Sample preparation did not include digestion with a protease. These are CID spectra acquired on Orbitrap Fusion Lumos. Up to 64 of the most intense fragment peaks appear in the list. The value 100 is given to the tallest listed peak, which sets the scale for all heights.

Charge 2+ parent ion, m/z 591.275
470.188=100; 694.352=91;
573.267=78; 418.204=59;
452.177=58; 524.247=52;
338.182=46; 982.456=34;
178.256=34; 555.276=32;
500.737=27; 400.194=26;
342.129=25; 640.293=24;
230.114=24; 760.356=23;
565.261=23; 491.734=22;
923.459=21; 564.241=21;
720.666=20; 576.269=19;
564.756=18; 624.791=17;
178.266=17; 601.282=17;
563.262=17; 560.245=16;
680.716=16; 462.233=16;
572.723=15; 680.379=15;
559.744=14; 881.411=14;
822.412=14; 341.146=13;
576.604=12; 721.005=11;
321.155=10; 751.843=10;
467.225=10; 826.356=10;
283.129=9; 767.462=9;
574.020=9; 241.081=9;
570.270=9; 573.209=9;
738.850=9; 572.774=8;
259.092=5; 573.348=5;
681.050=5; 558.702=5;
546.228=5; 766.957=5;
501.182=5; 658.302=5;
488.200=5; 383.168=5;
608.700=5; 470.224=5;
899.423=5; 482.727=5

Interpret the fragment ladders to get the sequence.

Neutral mass 1180.535 Da (precursor m/z 591.275, 2+).

y ladder from the C-terminus, baseline water + proton = 19.018:
y2 338.182: +319.164 = a mass that would fit R + Y
y3 467.225: +129.043 = E
y4 524.247: +57.022 = G
y6 694.352: +170.105 = a mass that would fit A + V, or G + L/I
y7 822.412: +128.060 = Q
y8 923.459: +101.047 = T
Intact peptide (MH+) less the final y ion: 258.08 = perhaps E + E

b series, reading in from the N-terminus, initial value a proton (1.007):
b2 259.092: +258.085 = perhaps E + E
b4 488.200: +229.108 = a mass that would fit Q + T
b5 601.282: +113.082 = L/I
b6 658.302: +57.020 = G

That gives [258.085 Da]TQLGGE[319.164 Da]; these steps do not settle the rest. Mass does not tell L from I, so L stands for either.

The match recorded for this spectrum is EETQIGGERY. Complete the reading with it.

EE accounts for the 258.085 gap (calc. 258.085).
RY accounts for the 319.164 gap (calc. 319.164).
Its calculated mass is 1180.536 Da, and the precursor gives 1180.535.

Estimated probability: 99%
Peak assignments:
338.182,y2 +RY
467.225,y3 +E
524.247,y4 +G
694.352,y6 +IG
822.412,y7 +Q
923.459,y8 +T
462.233,y8²⁺
259.092,b2 +EE
488.200,b4 +TQ
601.282,b5 +I
658.302,b6 +G
500.737,b9²⁺ +GER
321.155,y2-NH3
563.262,y5-H2O
564.241,y5-NH3
241.081,b2-H2O
342.129,b3-H2O
470.188,b4-H2O
640.293,b6-H2O
826.356,b8-H2O
982.456,b9-H2O
491.734,b9-H2O²⁺
230.114,internal-TQ
400.194,internal-GGER